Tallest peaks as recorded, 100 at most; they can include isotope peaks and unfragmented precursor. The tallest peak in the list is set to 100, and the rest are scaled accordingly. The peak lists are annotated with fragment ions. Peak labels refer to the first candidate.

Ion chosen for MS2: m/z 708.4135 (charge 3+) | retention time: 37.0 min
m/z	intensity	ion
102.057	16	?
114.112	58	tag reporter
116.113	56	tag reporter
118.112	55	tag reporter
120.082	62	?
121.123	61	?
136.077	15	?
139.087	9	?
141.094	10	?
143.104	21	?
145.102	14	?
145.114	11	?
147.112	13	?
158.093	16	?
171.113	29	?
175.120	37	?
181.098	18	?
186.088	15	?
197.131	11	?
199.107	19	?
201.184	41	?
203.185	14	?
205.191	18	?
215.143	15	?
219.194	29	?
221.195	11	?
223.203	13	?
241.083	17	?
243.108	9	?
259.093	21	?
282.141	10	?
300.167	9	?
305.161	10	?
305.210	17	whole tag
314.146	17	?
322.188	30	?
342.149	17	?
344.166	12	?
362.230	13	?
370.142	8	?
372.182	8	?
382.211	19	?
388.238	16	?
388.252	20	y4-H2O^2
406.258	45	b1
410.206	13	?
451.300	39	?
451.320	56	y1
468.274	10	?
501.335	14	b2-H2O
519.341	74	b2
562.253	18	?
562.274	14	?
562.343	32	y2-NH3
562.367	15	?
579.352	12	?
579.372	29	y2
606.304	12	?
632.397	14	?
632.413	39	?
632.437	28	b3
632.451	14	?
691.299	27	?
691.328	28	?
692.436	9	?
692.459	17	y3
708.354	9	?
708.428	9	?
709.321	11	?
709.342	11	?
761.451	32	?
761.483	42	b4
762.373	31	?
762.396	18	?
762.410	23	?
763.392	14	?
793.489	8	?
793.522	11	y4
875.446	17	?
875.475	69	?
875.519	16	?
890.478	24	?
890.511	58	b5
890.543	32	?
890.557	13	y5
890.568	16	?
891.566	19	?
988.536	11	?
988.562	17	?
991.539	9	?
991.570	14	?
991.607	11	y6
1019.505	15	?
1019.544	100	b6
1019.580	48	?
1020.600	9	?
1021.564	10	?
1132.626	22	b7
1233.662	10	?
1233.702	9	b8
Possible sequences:
1. [+304.2054]-TILEEEITPTIQK[+304.2054] (secure)
Mass error: -7.5 ppm | Backbone bonds with an ion: 12 of 12 | Protein: Structural maintenance of chromosomes protein (SMC2, A0ABI7WPC4) | Protein positions: 197-209 | Species: Felis catus | Neutral mass: 2122.219 Da | Residues the ladder does not order: none

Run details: Sample organism: Felis catus. The sample: time: 7 days post-infection. Proteolytic enzyme: trypsin. Source instrument: TripleTOF 5600.